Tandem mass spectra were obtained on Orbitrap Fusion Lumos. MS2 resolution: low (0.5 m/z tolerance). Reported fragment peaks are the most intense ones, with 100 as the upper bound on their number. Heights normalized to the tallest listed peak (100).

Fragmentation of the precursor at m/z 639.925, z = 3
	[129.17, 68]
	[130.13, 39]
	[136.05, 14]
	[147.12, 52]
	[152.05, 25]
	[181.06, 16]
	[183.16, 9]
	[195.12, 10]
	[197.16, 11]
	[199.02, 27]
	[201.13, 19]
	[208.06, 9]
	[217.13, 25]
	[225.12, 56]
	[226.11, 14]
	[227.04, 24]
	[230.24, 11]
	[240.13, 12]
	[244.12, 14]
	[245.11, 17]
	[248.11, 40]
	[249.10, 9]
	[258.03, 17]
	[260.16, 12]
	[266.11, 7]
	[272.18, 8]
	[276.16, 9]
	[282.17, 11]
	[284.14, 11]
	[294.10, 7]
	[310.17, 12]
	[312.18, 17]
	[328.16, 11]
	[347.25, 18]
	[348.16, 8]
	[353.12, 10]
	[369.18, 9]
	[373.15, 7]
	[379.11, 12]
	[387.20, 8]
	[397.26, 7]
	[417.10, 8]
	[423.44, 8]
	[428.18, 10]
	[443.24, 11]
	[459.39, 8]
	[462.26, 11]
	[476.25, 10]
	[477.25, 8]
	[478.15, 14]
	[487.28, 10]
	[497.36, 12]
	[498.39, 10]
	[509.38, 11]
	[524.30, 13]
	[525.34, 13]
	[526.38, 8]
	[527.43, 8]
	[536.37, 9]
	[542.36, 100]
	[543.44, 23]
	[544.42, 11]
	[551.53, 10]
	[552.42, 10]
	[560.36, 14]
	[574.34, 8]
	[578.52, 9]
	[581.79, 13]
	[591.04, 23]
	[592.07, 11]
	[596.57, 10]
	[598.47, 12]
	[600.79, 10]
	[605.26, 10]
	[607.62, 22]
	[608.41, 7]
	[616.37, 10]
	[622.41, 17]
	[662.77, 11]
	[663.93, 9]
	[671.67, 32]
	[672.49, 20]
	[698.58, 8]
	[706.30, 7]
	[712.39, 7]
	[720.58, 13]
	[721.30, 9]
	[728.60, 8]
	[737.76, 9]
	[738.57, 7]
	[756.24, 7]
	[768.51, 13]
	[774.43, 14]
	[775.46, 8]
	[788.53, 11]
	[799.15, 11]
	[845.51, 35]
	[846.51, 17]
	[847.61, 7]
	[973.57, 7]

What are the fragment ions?
y1 +K 147.12, y2 +T 248.11, y3 +V 347.25, y4 +D 462.26, y9++ 536.37, y10++ +E 600.79, b2 +ED 245.11, y1-H2O 129.17, y7-H3PO4 774.43, y8-H3PO4++ 423.44, y9-H3PO4 973.57, y9-H2O++ 527.43, b2-H2O 227.04, b3-H2O 328.16, a2 217.13, y7-H3PO4 isotope 775.46

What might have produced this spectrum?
{"EDTDQEEKAS[+79.9663]NEDVTK": 0.99}

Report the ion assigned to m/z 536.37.
m/z 536.37 is labelled y9++, which refers to the last 9 residues (KASNEDVTK), charge 2+.

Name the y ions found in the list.
y1, y2, y3, y4, y9 and y10.